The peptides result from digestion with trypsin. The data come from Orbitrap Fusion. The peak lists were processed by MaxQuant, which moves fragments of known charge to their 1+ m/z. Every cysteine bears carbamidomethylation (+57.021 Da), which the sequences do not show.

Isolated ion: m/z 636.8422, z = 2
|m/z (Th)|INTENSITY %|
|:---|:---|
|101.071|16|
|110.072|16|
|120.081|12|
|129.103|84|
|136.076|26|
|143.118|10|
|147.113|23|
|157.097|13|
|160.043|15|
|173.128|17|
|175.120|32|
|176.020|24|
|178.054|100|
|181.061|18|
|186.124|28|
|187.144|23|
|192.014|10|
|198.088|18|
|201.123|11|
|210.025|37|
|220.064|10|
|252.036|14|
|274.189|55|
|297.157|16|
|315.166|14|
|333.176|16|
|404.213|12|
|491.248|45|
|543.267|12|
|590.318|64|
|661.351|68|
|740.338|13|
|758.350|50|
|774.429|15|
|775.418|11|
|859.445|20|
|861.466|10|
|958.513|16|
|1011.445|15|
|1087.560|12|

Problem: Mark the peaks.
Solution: y1 +R 175.120, y2 +V 274.189, y7 859.445, y8 +V 958.513, y9 +E 1087.560, b2 +GK 186.124, b3 +E 315.166, b5 +VE 543.267, b3-H2O 297.157, b9-H2O++ 491.248

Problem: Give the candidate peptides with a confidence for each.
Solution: GKEVELIDDVR (confidence 0.99)